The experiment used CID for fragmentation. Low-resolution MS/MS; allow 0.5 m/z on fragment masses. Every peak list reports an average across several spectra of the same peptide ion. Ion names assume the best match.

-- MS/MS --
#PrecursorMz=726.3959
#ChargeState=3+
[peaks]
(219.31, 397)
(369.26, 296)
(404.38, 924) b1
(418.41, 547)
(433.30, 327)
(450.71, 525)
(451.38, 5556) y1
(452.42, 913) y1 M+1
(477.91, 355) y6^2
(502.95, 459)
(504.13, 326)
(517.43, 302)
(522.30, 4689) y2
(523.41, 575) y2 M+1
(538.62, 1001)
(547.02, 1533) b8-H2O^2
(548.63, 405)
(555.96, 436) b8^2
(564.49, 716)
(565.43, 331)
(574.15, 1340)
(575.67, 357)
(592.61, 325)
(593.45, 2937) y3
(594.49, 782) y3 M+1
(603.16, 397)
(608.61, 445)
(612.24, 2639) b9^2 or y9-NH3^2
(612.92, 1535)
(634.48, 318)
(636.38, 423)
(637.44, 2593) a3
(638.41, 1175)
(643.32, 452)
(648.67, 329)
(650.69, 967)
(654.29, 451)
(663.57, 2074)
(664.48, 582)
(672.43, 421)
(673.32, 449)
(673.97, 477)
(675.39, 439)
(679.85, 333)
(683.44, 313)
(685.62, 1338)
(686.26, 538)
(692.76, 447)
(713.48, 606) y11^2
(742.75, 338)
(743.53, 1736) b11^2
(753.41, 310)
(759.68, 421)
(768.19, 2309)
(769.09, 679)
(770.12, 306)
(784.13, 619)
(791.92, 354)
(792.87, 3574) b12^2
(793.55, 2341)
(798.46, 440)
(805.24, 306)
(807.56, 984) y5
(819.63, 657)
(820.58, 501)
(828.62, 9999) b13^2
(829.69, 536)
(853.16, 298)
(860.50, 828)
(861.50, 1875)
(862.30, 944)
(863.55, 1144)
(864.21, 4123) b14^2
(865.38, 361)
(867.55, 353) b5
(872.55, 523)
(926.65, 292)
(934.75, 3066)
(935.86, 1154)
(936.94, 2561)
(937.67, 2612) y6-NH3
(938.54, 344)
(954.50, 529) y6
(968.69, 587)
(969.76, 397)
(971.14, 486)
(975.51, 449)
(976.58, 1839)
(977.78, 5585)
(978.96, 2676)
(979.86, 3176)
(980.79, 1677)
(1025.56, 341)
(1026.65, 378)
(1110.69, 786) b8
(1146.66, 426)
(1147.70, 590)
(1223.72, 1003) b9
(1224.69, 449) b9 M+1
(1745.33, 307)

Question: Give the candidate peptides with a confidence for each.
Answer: (itraq8)-VTC(cam)SDATAIFDVAAK(itraq8) [almost certain]

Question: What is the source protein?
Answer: Glycine dehydrogenase (decarboxylating) 2, mitochondrial (GLDP2, O80988), residues 467 to 481.

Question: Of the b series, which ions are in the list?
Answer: b1, b5, b8, b9, b11, b12, b13 and b14.

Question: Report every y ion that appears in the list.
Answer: y1, y2, y3, y5, y6 and y11.

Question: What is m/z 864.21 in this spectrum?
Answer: The peak at m/z 864.21 comes from b14^2, that is, the first 14 residues (VTCSDATAIFDVAA), charge 2+.